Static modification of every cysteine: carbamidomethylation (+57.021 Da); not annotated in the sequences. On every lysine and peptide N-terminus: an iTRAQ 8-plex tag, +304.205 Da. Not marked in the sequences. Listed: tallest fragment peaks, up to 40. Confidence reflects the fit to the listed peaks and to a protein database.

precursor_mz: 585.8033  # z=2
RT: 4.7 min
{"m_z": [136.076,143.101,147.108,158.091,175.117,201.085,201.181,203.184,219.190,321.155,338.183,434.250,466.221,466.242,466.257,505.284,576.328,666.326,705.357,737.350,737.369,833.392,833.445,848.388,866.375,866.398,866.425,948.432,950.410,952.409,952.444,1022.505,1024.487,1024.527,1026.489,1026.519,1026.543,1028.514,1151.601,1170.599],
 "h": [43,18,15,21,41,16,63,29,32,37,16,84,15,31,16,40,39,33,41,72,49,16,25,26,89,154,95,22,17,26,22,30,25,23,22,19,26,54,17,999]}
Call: EAAEQYR (prob. 99%)
Elemental formula: C43[13C]7H79N14[15N]O17
Monoisotopic mass: 1169.5984 Da
Precursor mass error: -5.4 ppm
Share of listed intensity explained: 60%
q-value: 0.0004
From protein: Protein disulfide-isomerase (Ahy_A07g033739, A0A445C9Y8)
Protein positions: 294-300
Organism: Arachis hypogaea
Explained peaks: 1170.60 p, 434.25 b1, 737.35 y6, 136.08 Imm-Y, 175.12 y1, 505.28 b2, 576.33 b3, 321.16 y2-NH3, 666.33 y5, 466.24 y3, 833.45 b5, 158.09 y1-NH3, 338.18 y2

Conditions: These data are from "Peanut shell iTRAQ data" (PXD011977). Sample organism: Arachis hypogaea. Sample conditions: run type: fraction series; material: shell; extract: high-pH reversed-phase peptide fraction; itraq channels: mixed treatment conditions. The protein sample was treated with trypsin for digestion. Data were collected on TripleTOF 5600.